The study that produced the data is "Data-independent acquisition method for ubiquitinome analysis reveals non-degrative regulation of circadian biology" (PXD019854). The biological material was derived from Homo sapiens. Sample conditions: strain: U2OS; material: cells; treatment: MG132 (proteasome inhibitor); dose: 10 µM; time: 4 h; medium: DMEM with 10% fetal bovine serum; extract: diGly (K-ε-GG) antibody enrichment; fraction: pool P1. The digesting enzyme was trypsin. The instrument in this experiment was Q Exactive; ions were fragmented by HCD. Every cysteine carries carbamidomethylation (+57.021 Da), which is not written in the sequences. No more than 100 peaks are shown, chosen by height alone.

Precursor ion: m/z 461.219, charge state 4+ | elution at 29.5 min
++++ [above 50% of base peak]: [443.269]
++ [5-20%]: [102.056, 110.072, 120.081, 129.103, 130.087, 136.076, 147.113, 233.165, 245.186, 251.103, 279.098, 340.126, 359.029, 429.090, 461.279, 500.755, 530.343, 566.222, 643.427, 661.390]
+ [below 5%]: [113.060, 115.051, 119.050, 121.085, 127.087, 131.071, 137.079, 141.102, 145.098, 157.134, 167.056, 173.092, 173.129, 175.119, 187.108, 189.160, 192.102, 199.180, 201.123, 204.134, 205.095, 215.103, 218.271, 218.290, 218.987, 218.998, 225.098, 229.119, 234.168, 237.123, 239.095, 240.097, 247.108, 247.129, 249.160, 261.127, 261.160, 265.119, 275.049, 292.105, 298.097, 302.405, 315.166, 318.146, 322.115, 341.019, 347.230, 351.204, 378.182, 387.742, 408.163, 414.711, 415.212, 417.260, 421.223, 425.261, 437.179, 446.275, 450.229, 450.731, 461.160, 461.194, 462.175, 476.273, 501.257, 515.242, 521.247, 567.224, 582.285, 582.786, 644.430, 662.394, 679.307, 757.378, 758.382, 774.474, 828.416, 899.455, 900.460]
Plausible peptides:
  HSDPELYTAAK[+114.0429]HCAK (0.99)
Modified residues: a diglycine remnant of ubiquitin on K11 | Molecular formula: C78H120N24O26S | Monoisotopic mass: 1840.8526 Da | Explained intensity: 28% | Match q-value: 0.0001 | Protein: Kelch repeat and BTB domain-containing protein 4 (KBTBD4, Q9NVX7) | Location: 173-187 | Organism: Homo sapiens | Measured neutral mass: 1840.847 Da
Annotated peaks:
147.11	y1
378.18	y3
515.24	y4
757.38	y5
828.42	y6
414.71	y6^2+
899.46	y7
450.23	y7^2+
500.76	y8^2+
582.29	y9^2+
225.10	b2
340.13	b3
437.18	b4
566.22	b5
679.31	b6
129.10	y1-18
130.09	y1-17
201.12	y2-17
322.12	b3-18
102.06	imm. E
110.07	imm. H
136.08	imm. Y
137.08	imm. Y isotope
415.21	y6^2+ isotope
450.73	y7^2+ isotope
501.26	y8^2+ isotope
567.22	b5 isotope
582.79	y9^2+ isotope
758.38	y5 isotope
900.46	y7 isotope